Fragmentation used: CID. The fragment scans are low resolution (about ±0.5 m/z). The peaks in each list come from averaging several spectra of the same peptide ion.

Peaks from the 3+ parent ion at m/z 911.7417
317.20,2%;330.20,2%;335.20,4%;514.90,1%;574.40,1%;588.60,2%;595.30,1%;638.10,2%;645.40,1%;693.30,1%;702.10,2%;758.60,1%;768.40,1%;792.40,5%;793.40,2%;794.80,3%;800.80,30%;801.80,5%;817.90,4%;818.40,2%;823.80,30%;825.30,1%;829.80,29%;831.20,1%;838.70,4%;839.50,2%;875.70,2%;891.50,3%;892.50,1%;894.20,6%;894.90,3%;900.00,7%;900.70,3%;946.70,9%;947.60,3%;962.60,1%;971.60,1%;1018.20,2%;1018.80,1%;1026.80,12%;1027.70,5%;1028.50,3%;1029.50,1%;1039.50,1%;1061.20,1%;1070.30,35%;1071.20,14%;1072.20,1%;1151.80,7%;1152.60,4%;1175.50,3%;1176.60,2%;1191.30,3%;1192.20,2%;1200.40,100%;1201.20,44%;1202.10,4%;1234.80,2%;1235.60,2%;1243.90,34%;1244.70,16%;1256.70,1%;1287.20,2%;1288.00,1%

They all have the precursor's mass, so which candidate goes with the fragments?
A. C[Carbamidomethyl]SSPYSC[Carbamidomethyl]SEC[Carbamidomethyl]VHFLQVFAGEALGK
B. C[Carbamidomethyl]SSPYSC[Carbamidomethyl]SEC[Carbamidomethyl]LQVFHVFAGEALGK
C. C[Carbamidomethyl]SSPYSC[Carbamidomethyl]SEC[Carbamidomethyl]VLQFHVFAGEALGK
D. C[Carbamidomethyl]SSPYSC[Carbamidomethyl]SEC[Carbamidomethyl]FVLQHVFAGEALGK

The answer is B.

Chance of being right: 99%
Identified fragments: y3 at 317.20, b3 at 335.20, y12^2 at 638.10, y8 at 792.40, y8 M+1 at 793.40, y21^3 at 800.80, y22-H2O^3 or y22-NH3^3 at 823.80, y15^2 at 838.70, y9 at 891.50, y9 M+1 at 892.50, y17^2 at 946.70, y18^2 at 1026.80, y19^2 at 1070.30, y20^2 at 1151.80, y11 at 1175.50, y11 M+1 at 1176.60, y21^2 or b10-H2O at 1200.40, y22^2 at 1243.90